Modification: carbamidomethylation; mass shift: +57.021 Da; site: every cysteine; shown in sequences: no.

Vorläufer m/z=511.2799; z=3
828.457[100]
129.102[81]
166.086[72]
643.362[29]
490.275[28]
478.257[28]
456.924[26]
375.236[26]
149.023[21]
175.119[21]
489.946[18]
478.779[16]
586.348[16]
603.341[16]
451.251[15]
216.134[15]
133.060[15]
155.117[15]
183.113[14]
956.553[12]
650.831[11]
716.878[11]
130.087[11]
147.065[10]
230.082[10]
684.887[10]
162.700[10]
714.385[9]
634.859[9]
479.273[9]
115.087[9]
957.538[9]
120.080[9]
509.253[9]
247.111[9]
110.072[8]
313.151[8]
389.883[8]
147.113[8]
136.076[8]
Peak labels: y7 828.457; y11^2+ 643.362; y12^3+ 478.257; y3 375.236; y1 175.119; prec-CH4SO^3+ 489.946; y8^2+ 478.779; y10^2+ 586.348; y5 603.341; b2-CH4SO 183.113; y8 956.553; y12^2+ 716.878; y12-CH4SO^2+ 684.887; y6-NH3 714.385; y11-NH3^2+ 634.859; b2 247.111
Proposed peptides:
1) VM[+15.9949]NSKKPQLDVTR 99%
Modifications: oxidation on M2 | Precursor error: -0.6 ppm | Matched intensity: 45% | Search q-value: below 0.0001 | Protein: Ribosome biogenesis regulatory protein homolog (RRS1, Q15050) | Protein positions: 274-286

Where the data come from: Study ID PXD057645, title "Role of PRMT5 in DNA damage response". Species of origin: Homo sapiens. Sample details: treatment: untreated. Protein digestion was performed with trypsin. Instrument used: Orbitrap Exploris 240. Fragmentation used: HCD.